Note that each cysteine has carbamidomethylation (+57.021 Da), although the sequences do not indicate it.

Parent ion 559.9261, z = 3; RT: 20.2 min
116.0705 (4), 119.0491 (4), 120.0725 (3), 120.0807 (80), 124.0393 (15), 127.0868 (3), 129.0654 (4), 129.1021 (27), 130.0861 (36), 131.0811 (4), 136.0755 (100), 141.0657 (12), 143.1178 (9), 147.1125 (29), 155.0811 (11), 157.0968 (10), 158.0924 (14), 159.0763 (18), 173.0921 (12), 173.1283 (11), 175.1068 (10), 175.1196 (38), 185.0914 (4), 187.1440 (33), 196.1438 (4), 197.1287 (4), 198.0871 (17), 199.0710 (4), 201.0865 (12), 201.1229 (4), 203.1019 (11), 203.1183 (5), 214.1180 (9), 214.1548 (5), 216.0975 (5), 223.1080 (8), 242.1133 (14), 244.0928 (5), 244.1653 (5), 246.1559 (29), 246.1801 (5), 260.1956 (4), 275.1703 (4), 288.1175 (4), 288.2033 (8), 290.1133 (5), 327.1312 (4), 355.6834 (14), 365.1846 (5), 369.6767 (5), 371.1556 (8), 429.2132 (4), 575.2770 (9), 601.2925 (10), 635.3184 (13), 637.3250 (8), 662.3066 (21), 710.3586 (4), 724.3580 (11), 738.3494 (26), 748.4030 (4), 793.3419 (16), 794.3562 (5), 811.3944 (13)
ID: TLDRDHFMSAEEAR
Certainty: firm, 99%
Mods: none; Elemental formula: C69H108N22O25S; Theoretical neutral mass: 1676.7577 Da; Error: -0.7 ppm; Protein: ATP-dependent Clp protease proteolytic subunit (clpP, A0ABX6EFE0); Observed mass: 1676.756 Da; Residues the ladder does not order: T1-D5, A10-E12
Labelled peaks: 120.0807: F immonium, 175.1196: y1, 187.1440: a2, 246.1559: y2, 738.3494: b6, 662.3066: y6, 793.3419: y7, 158.0924: y1-17, 601.2925: b5, 575.2770: y5, 290.1133: int MSA, 369.6767: b6^2, 197.1287: b2-18, 288.1175: int SAE, 710.3586: a6

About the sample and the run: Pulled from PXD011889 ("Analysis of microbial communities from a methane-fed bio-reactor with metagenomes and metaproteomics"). Sample conditions: organism: bioreactor microbial community (Methylocystis, Pseudoxanthomonas, Meiothermus); treatment: methane with selenate as electron acceptor. Proteins were subjected to digestion with trypsin. Setup: Q Exactive Plus, HCD.